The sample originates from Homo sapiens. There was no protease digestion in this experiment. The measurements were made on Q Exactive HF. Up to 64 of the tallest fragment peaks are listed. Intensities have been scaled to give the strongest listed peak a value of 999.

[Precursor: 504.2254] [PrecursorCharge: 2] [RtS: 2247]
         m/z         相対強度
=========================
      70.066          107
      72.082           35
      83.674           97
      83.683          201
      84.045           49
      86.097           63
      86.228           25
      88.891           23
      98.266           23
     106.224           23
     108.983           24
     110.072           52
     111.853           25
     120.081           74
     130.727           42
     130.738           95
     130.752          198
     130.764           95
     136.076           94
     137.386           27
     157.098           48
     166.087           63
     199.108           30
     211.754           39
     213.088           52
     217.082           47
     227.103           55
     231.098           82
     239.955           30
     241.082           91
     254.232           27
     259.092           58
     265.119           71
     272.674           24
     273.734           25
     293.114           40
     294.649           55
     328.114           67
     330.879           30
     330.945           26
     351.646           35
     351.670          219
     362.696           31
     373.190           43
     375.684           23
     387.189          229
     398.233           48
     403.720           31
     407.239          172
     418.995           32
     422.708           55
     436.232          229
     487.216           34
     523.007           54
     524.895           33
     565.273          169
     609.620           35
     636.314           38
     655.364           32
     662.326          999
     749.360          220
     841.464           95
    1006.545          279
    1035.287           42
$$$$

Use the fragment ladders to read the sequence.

With a charge of 2+, the precursor at m/z 504.2254 amounts to 1006.436 Da as a neutral molecule.

In the y series, reading runs from the C-terminus and begins at water plus a proton (19.018):
y1 166.087: +147.069 = F
y ion 436.232: +270.145 = possibly N + R
y ion 565.273: +129.041 = E
y ion 662.326: +97.053 = P
y ion 749.360: +87.034 = S
Delta (MH+ - last y): 258.08 = a mass that would fit E + E

These singly charged ions give only part of the sequence: <gap 258.08>SPE<gap 270.145>F.

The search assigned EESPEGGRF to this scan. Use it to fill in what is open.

EE weighs 258.085, for the gap of 258.08.
GGR weighs 270.144, for the gap of 270.145.
Its calculated mass is 1006.436 Da, and the precursor gives 1006.436.

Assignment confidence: secure
Peak annotations: 70.066 P immonium, 84.045 E-H2O immonium, 120.081 F immonium, 166.087 y1, 231.098 a2, 241.082 b2-H2O, 259.092 b2, 328.114 b3-H2O, 436.232 y4, 565.273 y5, 662.326 y6, 749.360 y7